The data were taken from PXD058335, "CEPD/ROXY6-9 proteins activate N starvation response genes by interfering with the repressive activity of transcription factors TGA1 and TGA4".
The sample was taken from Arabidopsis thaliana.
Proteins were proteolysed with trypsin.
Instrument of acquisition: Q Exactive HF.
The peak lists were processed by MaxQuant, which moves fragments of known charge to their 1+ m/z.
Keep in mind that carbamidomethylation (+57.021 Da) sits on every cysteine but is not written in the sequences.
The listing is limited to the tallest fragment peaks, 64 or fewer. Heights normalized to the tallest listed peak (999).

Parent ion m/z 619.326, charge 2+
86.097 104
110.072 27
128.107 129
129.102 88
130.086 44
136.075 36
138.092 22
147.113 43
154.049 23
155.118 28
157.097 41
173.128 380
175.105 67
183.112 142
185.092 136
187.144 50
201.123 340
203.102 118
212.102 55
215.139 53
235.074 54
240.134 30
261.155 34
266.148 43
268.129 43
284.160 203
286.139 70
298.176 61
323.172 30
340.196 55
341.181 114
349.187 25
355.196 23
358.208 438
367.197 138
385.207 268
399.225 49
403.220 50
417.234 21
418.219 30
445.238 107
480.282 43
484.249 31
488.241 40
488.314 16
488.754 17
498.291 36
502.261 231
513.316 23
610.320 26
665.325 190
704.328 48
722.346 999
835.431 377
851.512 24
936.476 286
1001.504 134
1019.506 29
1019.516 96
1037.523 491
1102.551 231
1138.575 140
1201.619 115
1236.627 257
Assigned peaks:
147.113: y1
261.155: y2
358.208: y3
445.238: y4
502.261: y5
665.325: y6
722.346: y7
835.431: y8
418.219: y8²⁺
936.476: y9
1037.523: y10
1138.575: y11
201.123: b2
403.220: b4
129.102: y1-H2O
130.086: y1-NH3
340.196: y3-H2O
341.181: y3-NH3
484.249: y5-H2O
1019.516: y10-H2O
183.112: b2-H2O
284.160: b3-H2O
385.207: b4-H2O
498.291: b5-H2O
173.128: a2
610.320: precursor-H2O²⁺
157.097: internal SP-CO
185.092: internal SP
187.144: internal TI-CO
203.102: internal TT
212.102: internal PN
215.139: internal TI
417.234: internal TTTI
86.097: Imm-L/I
136.075: Imm-Y
Potential peptides:
* VTTTIGYGSPNK (99%)
Calculated monoisotopic mass: 1236.6350 Da | Neutral mass: 1236.637 Da | Stretches of unproven order: none